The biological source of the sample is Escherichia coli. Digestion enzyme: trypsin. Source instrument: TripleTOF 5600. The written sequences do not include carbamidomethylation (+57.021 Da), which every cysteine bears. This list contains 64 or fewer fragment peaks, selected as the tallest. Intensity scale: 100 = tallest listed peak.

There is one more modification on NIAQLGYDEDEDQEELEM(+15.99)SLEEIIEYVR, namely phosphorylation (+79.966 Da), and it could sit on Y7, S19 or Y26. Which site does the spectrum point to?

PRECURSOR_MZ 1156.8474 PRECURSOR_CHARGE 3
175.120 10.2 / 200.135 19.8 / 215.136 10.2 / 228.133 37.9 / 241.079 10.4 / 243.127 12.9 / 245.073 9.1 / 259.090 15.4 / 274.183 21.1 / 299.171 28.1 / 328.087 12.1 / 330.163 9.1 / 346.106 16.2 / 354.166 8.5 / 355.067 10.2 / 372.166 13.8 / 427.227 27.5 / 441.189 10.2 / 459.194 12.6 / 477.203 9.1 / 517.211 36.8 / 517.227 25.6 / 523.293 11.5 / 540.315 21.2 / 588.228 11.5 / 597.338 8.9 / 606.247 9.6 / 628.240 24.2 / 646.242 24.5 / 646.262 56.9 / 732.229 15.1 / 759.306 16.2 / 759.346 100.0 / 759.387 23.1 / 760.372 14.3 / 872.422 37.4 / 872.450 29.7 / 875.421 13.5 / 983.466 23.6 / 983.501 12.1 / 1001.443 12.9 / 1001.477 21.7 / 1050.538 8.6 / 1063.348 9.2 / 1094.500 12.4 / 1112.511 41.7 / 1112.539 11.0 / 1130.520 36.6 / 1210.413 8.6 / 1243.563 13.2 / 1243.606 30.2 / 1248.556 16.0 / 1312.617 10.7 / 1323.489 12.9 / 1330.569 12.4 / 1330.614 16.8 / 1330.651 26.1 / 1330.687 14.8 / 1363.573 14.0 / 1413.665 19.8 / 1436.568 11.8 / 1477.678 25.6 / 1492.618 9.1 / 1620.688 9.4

Ion(s) y4 at 646.262, y5 at 759.346 and y6 at 872.422: match for Y26, no match for S19. Judged by y4 at 646.262, y5 at 759.346 and y6 at 872.422, the fit is to Y26 and not to Y7. Site = Y26; peptide = NIAQLGYDEDEDQEELEM(+15.99)SLEEIIEY(+79.97)VR.

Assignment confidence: 0.90
Labelled peaks: 175.120 = y1, 274.183 = y2, 517.211 = y3, 646.262 = y4, 759.346 = y5, 872.422 = y6, 1001.477 = y7, 1130.520 = y8, 1243.606 = y9, 1330.614 = y10, 1477.678 = y11, 1436.568 = y22++, 228.133 = b2, 299.171 = b3, 427.227 = b4, 540.315 = b5, 597.338 = b6, 875.421 = b8, 1248.556 = b11, 1363.573 = b12, 1620.688 = b14, 628.240 = y4-H2O, 983.466 = y7-H2O, 1112.511 = y8-H2O, 1312.617 = y10-H2O, 1413.665 = y11-CH4SO, 523.293 = b5-NH3, 477.203 = LEM(+15.99)S internal